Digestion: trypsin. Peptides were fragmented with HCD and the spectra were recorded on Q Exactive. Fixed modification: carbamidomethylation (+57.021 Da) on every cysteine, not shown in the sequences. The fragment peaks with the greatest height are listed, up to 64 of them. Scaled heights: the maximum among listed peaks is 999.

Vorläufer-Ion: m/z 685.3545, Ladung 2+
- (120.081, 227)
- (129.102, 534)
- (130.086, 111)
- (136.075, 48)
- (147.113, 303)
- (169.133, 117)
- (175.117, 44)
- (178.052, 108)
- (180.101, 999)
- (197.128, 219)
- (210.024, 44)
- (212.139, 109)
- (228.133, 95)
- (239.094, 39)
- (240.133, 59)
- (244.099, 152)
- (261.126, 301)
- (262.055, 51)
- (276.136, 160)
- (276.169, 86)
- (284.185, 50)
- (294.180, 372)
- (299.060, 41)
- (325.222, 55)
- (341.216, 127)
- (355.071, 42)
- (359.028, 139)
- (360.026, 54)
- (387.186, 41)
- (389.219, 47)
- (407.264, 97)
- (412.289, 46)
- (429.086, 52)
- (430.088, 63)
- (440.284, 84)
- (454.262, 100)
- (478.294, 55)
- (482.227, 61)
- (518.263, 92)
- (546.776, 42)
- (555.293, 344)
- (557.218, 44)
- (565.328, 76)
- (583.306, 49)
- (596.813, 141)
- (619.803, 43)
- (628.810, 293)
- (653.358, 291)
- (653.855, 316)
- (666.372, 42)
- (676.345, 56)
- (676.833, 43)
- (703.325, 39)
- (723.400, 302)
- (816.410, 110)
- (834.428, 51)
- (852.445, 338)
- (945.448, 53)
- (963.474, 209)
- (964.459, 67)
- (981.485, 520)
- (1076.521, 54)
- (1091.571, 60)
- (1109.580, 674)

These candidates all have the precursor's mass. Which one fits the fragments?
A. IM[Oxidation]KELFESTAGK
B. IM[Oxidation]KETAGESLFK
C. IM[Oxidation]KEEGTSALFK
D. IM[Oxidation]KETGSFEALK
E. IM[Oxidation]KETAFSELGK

It's C: IM[Oxidation]KEEGTSALFK.

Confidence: 99%
Assignments: 147.113 y1 +K; 294.180 y2 +F; 407.264 y3 +L; 478.294 y4 +A; 565.328 y5 +S; 666.372 y6 +T; 723.400 y7 +G; 852.445 y8 +E; 981.485 y9 +E; 1109.580 y10 +K; 555.293 y10^2; 628.810 y11^2 +M[Oxidation]; 261.126 b2 +IM[Oxidation]; 389.219 b3 +K; 518.263 b4 +E; 482.227 b9^2; 1076.521 b10 +L; 129.102 y1-18; 130.086 y1-17; 276.169 y2-18; 834.428 y8-18; 963.474 y9-18; 964.459 y9-17; 1091.571 y10-18; 546.776 y10-17^2; 596.813 y11-64^2; 619.803 y11-18^2; 197.128 b2-64; 325.222 b3-64; 454.262 b4-64; 583.306 b5-64; 653.358 prec-64^2; 676.345 prec-18^2; 676.833 prec-17^2; 276.136 int. M[Oxidation]K; 387.186 int. KEE; 120.081 imm F; 653.855 prec-64^2 isotope